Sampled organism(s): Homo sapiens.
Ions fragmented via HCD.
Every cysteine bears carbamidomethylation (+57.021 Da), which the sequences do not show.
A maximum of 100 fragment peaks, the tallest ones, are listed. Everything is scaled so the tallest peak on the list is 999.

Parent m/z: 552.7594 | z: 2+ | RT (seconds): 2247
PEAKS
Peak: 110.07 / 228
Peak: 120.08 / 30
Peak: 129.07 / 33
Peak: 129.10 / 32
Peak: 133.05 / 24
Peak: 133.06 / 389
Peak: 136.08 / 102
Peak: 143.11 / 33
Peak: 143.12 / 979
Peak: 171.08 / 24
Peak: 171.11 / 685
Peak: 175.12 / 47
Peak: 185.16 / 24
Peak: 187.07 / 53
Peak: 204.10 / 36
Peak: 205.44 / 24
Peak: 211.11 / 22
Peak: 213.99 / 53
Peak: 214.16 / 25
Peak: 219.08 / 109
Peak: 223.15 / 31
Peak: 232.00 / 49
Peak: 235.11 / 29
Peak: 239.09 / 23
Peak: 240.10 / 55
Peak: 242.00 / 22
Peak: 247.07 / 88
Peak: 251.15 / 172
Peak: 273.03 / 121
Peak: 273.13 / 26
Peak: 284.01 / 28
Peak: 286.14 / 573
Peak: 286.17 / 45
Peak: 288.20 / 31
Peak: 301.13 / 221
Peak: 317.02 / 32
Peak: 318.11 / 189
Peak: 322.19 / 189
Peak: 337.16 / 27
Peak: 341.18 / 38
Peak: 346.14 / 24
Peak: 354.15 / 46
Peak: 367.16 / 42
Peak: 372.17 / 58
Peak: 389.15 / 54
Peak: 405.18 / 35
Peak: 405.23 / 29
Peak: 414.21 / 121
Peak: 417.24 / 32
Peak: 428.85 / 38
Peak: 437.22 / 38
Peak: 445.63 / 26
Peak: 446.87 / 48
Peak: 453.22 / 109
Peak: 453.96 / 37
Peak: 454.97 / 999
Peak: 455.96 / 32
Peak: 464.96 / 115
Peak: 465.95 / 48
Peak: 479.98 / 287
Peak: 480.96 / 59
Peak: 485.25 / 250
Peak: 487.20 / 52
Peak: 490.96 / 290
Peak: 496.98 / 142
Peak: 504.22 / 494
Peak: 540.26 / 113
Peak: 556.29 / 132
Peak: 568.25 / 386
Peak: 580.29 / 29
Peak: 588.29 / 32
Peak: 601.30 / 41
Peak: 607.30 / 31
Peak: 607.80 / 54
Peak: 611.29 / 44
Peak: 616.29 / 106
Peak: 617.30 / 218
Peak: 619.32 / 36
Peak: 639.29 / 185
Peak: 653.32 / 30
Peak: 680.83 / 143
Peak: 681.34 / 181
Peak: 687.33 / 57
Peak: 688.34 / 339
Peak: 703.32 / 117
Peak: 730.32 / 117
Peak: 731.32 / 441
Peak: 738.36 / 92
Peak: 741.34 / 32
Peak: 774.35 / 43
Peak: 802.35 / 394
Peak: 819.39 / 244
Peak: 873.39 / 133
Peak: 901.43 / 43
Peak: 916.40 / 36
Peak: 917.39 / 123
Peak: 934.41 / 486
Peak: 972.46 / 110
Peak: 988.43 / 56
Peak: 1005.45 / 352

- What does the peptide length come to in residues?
  10 residues.

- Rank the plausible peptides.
  - VADMALHYAN - 99%

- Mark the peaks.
  imm H = 110.07; y1+ = 133.06; imm Y = 136.08; a2+ = 143.12; b2+ = 171.11; y2-NH3+ = 187.07; y2+ = 204.10; DM-CO internal = 219.08; LH-CO internal = 223.15; YA internal = 235.11; DM internal = 247.07; LH internal = 251.15; HY-CO internal = 273.13; b3+ = 286.14; HY internal = 301.13; ADM internal = 318.11; ALH internal = 322.19; y3+ = 367.16; HYA internal = 372.17; ADMA internal = 389.15; LHY internal = 414.21; ALHY internal = 485.25; y4-NH3+ = 487.20; y4+ = 504.22; b6+ = 601.30; y5+ = 617.30; y6+ = 688.34; b7+ = 738.36; y7-NH3+ = 802.35; y7+ = 819.39; b8+ = 901.43; y8-H2O+ = 916.40; y8-NH3+ = 917.39; y8+ = 934.41; b9+ = 972.46; y9-NH3+ = 988.43; y9+ = 1005.45

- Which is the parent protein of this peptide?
  T-complex protein 1 subunit theta (CCT8, P50990), residues 297 to 306.

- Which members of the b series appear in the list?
  b2, b3, b6, b7, b8 and b9.

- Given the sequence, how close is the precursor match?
  With a calculated m/z of 552.7608, the error comes to -2.5 ppm.

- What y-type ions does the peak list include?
  y1, y2, y3, y4, y5, y6, y7, y8 and y9.